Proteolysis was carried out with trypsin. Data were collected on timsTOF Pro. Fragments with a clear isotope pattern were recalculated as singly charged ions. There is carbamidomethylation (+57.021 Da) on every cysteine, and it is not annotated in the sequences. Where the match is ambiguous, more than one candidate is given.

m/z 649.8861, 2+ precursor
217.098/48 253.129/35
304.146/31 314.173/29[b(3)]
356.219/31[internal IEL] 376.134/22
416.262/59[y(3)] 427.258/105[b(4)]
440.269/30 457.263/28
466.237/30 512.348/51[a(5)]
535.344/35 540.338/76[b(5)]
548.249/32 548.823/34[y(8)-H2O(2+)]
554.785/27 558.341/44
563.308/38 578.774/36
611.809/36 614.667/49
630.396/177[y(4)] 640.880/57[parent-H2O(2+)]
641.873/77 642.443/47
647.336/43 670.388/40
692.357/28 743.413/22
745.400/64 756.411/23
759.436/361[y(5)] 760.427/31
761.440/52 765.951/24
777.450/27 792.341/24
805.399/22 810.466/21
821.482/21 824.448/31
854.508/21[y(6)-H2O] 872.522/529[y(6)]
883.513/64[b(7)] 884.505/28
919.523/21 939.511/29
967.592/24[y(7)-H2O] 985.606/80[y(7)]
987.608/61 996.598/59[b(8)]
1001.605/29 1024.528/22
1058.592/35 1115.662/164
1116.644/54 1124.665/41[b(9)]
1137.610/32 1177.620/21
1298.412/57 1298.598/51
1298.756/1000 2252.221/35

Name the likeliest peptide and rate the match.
{"AIELLEK(hib)LQR": "very likely, 90%"}

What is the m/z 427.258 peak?
m/z 427.258: b(4), the first 4 residues (AIEL), charge 1+.